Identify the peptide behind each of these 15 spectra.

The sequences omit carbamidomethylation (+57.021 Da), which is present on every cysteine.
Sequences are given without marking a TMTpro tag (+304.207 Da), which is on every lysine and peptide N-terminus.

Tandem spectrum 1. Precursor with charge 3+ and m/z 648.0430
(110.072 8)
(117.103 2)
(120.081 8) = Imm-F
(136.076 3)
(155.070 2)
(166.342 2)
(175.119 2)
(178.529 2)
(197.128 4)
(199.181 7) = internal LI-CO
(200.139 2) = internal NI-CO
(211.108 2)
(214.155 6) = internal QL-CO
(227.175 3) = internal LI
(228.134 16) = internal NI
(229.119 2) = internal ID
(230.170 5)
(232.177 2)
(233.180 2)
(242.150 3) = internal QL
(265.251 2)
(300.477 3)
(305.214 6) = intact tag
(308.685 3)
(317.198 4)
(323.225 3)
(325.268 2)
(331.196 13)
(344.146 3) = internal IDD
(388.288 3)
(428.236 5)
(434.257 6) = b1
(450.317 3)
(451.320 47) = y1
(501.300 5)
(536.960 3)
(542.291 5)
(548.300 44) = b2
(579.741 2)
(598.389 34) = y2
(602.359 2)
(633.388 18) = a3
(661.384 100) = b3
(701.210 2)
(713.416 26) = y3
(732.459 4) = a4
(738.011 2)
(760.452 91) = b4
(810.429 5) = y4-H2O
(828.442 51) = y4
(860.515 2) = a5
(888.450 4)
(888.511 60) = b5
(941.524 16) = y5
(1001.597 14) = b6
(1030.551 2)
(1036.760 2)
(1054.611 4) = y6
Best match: ENIVQLIDDFK
Confidence: near certain, 99%
PTMs: only the fixed ones
Elemental formula: C76[13C]14H146N16[15N]4O26
Share of listed intensity explained: 84%
Measured neutral mass: 1941.107 Da
Residues the ladder does not order: none

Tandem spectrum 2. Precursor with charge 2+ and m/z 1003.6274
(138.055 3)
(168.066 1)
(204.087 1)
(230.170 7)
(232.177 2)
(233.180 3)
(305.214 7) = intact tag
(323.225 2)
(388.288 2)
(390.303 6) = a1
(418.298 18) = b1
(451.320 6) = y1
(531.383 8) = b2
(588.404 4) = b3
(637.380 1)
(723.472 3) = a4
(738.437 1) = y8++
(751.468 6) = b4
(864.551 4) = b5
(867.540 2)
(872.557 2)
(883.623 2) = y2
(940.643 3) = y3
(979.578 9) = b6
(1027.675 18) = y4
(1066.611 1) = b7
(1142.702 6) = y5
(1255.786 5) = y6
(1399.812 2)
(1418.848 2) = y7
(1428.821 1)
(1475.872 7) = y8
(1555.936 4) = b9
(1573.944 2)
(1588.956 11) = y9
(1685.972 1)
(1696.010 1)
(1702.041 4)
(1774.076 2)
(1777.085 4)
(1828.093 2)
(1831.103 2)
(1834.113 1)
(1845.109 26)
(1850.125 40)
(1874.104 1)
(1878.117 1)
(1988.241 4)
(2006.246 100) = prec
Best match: ILGYIDSGKK
Confidence: near certain, 99%
PTMs: only the fixed ones
Elemental formula: C74[13C]21H159N15[15N]6O24
Share of listed intensity explained: 66%
Measured neutral mass: 2005.240 Da
Residues the ladder does not order: none

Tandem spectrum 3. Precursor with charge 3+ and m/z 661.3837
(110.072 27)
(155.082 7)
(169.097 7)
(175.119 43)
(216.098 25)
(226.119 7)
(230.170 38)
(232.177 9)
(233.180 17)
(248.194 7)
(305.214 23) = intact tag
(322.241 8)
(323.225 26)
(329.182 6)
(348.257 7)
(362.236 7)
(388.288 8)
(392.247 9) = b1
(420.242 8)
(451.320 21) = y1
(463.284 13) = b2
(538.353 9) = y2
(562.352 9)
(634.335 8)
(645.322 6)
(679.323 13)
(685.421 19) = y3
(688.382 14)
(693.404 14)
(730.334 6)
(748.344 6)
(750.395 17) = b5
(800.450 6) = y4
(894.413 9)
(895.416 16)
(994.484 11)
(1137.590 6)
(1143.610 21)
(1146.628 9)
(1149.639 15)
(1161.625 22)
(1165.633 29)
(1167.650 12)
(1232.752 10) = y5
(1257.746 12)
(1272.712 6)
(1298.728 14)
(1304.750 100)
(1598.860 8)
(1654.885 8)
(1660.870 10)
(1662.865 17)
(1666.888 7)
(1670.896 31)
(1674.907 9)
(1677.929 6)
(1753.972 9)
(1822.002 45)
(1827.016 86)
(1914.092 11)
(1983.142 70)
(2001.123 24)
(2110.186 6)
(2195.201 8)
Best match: SATADKDFSK
Confidence: very likely, 90%
PTMs: only the fixed ones
Elemental formula: C69[13C]21H147N15[15N]6O27
Share of listed intensity explained: 12%
Measured neutral mass: 1981.129 Da
Residues the ladder does not order: T3-D5

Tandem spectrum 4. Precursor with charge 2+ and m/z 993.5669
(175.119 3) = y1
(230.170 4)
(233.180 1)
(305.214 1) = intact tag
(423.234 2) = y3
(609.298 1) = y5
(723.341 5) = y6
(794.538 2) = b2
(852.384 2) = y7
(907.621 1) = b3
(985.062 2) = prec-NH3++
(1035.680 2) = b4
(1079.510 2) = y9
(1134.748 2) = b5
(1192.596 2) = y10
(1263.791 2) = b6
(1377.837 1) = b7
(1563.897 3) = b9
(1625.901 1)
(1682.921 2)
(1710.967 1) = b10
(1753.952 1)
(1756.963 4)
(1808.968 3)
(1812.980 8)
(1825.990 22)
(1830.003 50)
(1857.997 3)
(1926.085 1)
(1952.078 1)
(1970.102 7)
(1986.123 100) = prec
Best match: GKLQVENGEFTR
Confidence: very likely, 90%
PTMs: only the fixed ones
Elemental formula: C75[13C]14H146N20[15N]4O26
Share of listed intensity explained: 56%
Measured neutral mass: 1985.119 Da
Residues the ladder does not order: G1-K2, G8-E9

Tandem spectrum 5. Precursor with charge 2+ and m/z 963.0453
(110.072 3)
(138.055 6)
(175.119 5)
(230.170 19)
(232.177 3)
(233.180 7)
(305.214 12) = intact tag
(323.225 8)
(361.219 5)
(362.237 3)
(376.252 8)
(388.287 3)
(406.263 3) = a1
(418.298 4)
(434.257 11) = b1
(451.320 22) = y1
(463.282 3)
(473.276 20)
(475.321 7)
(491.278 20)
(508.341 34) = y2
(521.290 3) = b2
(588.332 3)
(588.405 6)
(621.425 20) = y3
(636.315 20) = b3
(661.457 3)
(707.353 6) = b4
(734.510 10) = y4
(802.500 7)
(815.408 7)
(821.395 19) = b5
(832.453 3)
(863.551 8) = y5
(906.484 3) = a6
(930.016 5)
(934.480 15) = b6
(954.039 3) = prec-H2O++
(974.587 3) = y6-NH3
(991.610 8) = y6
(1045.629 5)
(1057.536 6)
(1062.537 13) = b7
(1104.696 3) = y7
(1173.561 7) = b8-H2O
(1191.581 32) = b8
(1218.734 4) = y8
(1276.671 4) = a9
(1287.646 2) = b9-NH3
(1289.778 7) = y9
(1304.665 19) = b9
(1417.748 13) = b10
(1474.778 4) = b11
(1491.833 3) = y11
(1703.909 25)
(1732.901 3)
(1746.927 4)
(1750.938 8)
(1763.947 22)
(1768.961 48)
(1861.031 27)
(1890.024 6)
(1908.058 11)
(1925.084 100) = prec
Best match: ESDANLQEIIGK
Confidence: near certain, 99%
PTMs: only the fixed ones
Elemental formula: C71[13C]14H143N17[15N]4O28
Share of listed intensity explained: 56%
Measured neutral mass: 1924.076 Da
Residues the ladder does not order: none

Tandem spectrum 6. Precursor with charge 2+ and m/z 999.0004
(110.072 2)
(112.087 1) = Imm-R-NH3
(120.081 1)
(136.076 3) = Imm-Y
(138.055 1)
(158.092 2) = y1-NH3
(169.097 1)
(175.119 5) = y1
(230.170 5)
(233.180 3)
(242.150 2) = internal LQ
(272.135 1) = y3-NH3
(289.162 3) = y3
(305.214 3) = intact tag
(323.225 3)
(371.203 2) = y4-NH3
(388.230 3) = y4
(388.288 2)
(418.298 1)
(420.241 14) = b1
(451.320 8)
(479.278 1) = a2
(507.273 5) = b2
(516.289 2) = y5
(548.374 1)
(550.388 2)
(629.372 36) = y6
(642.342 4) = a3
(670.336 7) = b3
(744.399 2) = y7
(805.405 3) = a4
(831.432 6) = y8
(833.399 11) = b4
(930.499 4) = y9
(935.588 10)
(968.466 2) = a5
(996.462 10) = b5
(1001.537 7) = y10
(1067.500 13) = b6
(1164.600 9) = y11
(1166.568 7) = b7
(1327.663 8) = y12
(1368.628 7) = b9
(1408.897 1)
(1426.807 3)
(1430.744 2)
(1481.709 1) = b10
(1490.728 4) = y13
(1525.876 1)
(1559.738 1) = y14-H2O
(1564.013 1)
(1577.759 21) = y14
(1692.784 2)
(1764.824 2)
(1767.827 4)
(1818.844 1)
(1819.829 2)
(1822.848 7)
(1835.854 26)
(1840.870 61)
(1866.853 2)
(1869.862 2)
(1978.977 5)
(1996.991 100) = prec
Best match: DSYYYAVSDLQVGGR
Confidence: near certain, 99%
PTMs: only the fixed ones
Elemental formula: C83[13C]7H134N20[15N]2O29
Share of listed intensity explained: 66%
Measured neutral mass: 1995.986 Da
Residues the ladder does not order: none

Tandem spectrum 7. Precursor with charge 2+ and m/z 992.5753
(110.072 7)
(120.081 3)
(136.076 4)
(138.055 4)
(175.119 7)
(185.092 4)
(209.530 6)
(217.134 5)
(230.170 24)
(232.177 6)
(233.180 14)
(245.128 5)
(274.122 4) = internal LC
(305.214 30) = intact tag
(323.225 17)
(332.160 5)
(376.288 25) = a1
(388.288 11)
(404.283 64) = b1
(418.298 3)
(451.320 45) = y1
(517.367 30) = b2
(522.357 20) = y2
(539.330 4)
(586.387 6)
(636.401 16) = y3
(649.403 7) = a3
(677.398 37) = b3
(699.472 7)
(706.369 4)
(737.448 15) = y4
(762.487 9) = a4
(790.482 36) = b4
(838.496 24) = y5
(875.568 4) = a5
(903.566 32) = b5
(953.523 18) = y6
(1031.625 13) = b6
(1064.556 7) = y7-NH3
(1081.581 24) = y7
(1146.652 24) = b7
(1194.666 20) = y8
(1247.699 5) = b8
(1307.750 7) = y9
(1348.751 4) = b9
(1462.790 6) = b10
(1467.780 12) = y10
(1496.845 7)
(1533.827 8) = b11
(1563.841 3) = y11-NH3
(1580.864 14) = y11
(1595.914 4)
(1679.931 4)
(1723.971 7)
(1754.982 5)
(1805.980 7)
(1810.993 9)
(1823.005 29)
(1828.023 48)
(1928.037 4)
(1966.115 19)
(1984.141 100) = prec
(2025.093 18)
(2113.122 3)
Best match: VLCIIQDTTNAK
Confidence: near certain, 99%
PTMs: only the fixed ones
Elemental formula: C74[13C]14H152N18[15N]4O26S
Share of listed intensity explained: 68%
Measured neutral mass: 1983.136 Da
Residues the ladder does not order: none

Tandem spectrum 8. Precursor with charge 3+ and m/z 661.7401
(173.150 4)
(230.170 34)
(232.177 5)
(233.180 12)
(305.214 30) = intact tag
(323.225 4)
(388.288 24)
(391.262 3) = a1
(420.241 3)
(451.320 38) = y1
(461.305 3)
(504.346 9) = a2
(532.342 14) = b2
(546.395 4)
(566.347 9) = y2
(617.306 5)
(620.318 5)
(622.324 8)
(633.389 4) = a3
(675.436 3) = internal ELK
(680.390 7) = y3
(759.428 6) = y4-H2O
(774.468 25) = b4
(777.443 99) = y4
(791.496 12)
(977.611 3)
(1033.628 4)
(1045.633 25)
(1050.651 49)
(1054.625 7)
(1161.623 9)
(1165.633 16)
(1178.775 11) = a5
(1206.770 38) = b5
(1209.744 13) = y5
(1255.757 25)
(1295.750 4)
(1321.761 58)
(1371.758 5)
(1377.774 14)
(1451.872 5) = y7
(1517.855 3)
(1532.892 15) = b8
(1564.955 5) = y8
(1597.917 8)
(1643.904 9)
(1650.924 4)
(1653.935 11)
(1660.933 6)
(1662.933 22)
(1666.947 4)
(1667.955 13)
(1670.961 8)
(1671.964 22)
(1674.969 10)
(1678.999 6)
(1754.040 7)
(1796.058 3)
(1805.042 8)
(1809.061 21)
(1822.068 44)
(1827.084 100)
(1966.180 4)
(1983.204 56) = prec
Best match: NIELKPNDK
Confidence: near certain, 99%
PTMs: only the fixed ones
Elemental formula: C70[13C]21H154N16[15N]6O25
Share of listed intensity explained: 38%
Measured neutral mass: 1982.198 Da
Residues the ladder does not order: E3-L4

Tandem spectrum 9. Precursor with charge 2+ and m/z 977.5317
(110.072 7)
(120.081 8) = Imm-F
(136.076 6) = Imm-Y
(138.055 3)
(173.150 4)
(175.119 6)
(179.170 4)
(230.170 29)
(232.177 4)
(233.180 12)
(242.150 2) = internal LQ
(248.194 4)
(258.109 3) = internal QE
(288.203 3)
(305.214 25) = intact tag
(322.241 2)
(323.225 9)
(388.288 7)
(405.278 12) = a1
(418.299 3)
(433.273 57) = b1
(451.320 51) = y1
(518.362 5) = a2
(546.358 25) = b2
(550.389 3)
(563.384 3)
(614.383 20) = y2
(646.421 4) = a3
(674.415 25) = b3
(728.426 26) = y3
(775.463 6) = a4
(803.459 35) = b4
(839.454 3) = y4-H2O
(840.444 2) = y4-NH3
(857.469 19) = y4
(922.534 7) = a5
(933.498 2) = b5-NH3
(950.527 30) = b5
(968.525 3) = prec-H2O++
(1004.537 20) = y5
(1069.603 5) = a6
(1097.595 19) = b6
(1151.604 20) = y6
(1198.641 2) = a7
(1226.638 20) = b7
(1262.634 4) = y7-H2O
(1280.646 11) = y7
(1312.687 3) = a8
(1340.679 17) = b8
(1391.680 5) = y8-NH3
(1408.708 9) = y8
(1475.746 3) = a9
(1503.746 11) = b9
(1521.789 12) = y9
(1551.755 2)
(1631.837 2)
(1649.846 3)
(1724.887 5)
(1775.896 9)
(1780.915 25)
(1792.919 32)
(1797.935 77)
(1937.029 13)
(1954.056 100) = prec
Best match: QLQEFFENYK
Confidence: near certain, 99%
PTMs: only the fixed ones
Elemental formula: C79[13C]14H138N16[15N]4O25
Share of listed intensity explained: 70%
Measured neutral mass: 1953.049 Da
Residues the ladder does not order: none

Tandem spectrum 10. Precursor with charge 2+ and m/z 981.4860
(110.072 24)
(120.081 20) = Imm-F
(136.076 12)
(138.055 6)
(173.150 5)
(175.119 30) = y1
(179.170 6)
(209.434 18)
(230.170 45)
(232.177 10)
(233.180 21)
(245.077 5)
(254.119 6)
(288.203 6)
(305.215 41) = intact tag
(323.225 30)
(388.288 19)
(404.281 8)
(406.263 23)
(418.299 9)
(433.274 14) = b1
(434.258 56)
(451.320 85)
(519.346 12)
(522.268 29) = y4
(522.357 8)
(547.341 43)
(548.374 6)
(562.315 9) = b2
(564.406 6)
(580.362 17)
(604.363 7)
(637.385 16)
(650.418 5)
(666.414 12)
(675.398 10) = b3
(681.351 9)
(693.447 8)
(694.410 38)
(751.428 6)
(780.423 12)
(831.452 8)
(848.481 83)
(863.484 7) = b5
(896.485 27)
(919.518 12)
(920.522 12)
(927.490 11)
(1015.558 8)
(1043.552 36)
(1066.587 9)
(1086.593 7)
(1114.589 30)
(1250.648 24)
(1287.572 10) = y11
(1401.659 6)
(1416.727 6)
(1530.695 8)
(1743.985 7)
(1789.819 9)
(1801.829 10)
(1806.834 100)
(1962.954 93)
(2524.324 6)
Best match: QELSTISMMDEFAR
Confidence: very likely, 90%
PTMs: only the fixed ones
Elemental formula: C77[13C]7H137N19[15N]2O28S2
Share of listed intensity explained: 13%
Measured neutral mass: 1960.957 Da
Residues the ladder does not order: S4-T5, I6-D10, E11-A13

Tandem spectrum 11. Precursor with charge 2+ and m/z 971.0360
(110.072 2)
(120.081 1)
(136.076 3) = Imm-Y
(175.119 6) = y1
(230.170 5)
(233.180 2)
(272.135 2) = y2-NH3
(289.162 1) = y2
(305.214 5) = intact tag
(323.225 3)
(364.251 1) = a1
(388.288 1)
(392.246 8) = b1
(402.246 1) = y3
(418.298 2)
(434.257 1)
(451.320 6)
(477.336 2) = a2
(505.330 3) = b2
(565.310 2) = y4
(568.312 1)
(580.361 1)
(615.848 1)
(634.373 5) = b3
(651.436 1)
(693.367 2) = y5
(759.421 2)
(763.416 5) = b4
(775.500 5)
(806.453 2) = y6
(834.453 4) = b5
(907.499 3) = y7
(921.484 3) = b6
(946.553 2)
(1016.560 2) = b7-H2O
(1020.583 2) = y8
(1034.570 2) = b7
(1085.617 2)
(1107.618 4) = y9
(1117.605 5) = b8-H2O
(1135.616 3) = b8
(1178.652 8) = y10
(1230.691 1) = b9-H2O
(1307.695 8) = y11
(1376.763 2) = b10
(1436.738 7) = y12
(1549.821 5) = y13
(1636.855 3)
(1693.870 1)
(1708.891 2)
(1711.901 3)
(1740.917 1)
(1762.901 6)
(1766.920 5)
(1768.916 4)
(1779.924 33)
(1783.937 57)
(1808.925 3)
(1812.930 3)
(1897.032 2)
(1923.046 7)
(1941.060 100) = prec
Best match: SIEEASLTLQYLNR
Confidence: near certain, 99%
PTMs: only the fixed ones
Elemental formula: C79[13C]7H142N20[15N]2O28
Share of listed intensity explained: 55%
Measured neutral mass: 1940.057 Da
Residues the ladder does not order: none

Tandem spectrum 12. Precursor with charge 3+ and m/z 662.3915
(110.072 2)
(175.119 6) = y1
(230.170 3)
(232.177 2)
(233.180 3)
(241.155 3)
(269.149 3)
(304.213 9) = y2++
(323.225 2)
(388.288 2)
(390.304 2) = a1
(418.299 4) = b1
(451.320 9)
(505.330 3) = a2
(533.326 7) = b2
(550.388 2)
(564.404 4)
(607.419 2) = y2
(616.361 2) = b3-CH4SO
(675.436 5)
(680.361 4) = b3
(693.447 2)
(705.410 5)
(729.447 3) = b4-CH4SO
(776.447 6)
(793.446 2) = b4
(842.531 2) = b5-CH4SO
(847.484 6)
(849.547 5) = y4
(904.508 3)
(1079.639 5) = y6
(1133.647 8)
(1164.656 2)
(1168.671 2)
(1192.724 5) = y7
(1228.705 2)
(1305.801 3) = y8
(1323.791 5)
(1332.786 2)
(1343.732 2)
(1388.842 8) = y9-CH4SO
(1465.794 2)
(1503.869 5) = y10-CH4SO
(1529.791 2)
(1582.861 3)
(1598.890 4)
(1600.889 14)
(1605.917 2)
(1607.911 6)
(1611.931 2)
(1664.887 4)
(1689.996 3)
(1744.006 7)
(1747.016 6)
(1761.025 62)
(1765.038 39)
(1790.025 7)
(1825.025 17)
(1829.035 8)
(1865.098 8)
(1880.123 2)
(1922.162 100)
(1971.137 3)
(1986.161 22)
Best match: LDM(+15.99)ILTELEKR
Confidence: very likely, 90%
PTMs: oxidation on M3
Elemental formula: C75[13C]14H155N17[15N]4O26S
Share of listed intensity explained: 16%
Measured neutral mass: 1984.153 Da
Residues the ladder does not order: T6-E7, L8-E9

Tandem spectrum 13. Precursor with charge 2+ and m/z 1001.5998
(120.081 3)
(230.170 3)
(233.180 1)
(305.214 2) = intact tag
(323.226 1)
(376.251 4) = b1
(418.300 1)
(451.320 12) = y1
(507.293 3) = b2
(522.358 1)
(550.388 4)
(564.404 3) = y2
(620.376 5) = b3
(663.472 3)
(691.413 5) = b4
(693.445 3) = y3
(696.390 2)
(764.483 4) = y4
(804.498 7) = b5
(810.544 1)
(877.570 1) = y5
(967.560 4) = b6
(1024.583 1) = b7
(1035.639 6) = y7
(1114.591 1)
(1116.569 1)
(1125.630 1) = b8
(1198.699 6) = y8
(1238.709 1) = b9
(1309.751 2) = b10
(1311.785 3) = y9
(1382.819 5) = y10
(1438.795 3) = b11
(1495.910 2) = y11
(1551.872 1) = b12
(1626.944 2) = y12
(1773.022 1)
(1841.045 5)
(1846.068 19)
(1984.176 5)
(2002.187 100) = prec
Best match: AMIALYGTLAELK
Confidence: near certain, 99%
PTMs: only the fixed ones
Elemental formula: C80[13C]14H158N16[15N]4O24S
Share of listed intensity explained: 78%
Measured neutral mass: 2001.185 Da
Residues the ladder does not order: none

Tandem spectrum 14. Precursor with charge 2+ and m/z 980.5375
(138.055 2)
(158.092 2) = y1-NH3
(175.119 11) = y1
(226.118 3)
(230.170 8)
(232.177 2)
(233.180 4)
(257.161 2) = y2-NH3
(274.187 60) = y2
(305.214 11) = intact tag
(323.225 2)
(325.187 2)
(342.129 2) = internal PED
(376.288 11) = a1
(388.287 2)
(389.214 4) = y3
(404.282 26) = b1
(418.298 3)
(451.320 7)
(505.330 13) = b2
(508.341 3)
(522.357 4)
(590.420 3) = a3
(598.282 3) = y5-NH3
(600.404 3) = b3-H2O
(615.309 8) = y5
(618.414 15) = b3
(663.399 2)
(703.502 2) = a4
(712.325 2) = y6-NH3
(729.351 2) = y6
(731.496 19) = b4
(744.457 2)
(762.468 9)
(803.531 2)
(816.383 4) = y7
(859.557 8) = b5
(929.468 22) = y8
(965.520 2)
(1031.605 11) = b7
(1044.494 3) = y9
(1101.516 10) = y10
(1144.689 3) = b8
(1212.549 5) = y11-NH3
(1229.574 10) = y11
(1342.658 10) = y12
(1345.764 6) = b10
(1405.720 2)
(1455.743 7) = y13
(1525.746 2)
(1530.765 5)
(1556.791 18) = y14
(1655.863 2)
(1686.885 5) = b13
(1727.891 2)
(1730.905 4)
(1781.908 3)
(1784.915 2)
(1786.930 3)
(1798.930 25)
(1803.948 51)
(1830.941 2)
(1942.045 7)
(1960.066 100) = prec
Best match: VTLIQGDISNPEDVR
Confidence: near certain, 99%
PTMs: only the fixed ones
Elemental formula: C78[13C]7H143N21[15N]2O29
Share of listed intensity explained: 71%
Measured neutral mass: 1959.060 Da
Residues the ladder does not order: P11-E12

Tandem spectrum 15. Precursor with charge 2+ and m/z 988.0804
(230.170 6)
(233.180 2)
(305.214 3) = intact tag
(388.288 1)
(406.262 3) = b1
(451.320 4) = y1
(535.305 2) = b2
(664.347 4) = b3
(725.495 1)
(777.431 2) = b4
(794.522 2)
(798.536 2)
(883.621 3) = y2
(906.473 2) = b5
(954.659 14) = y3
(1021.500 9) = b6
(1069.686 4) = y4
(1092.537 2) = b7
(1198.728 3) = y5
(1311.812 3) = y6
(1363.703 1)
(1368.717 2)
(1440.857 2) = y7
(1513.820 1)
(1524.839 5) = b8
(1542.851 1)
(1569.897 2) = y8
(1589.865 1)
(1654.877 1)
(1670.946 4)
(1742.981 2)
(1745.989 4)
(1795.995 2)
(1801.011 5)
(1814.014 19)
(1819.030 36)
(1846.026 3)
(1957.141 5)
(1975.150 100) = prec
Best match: TEELEDAKK
Confidence: near certain, 99%
PTMs: only the fixed ones
Elemental formula: C68[13C]21H150N14[15N]6O28
Share of listed intensity explained: 62%
Measured neutral mass: 1974.146 Da
Residues the ladder does not order: none

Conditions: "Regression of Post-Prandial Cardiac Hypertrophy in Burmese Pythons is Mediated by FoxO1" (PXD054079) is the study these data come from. Sample species: Python bivittatus. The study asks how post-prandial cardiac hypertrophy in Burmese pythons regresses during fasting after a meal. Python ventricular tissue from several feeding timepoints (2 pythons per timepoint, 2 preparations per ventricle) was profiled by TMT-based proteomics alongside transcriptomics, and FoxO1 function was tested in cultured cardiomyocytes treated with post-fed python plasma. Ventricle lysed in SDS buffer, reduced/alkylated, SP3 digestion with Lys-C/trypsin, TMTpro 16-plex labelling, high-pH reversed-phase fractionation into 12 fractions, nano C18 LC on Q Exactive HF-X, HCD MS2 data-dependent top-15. Proteolysis: trypsin. MS used: Q Exactive HF-X. Fragment peaks have been charge-reduced to 1+ wherever their charge could be determined.